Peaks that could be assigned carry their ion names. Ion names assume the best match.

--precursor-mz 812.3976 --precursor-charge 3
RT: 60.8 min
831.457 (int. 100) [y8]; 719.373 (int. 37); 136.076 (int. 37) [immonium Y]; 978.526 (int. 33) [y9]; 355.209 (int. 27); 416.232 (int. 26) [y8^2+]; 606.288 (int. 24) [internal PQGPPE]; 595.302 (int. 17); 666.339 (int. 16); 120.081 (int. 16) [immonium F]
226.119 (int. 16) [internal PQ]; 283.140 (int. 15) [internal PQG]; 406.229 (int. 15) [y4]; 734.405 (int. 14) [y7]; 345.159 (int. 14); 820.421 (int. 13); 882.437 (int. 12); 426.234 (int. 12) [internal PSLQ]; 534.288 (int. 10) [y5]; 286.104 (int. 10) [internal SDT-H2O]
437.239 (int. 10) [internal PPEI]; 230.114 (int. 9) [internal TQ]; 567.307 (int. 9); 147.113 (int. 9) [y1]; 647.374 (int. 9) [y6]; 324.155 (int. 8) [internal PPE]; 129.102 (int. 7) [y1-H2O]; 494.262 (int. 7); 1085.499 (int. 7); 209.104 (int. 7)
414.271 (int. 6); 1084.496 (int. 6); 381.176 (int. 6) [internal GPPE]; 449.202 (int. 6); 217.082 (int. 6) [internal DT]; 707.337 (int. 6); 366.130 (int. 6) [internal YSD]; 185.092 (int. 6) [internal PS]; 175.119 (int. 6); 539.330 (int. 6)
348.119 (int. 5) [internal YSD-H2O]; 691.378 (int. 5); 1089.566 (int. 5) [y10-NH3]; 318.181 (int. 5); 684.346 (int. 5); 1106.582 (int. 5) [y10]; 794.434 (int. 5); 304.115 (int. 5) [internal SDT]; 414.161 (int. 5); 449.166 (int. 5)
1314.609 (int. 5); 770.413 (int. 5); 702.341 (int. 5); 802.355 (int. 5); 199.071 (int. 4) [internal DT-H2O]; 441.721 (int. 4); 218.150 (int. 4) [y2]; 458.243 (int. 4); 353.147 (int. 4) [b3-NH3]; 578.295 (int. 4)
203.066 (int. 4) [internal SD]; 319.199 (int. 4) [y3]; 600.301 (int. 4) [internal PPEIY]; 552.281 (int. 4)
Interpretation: [+43.0058]-TPQGPPEIYSDTQFPSLQSTAK - probable
Modifications: carbamylation on the N-terminus; Theoretical neutral mass: 2434.1652 Da; Error: +2.4 ppm; Explained intensity: 62%; Protein's organism: Homo sapiens

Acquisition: The sample was obtained from Homo sapiens. Sample conditions: clinical group: histologically normal; time: adult; material: CD4+ T cells; extract: basic reversed-phase peptide fractionation; method: basic reversed-phase fractionation, LTQ Orbitrap Elite; fraction: 07. Digest: trypsin. Fragment ions were generated by HCD.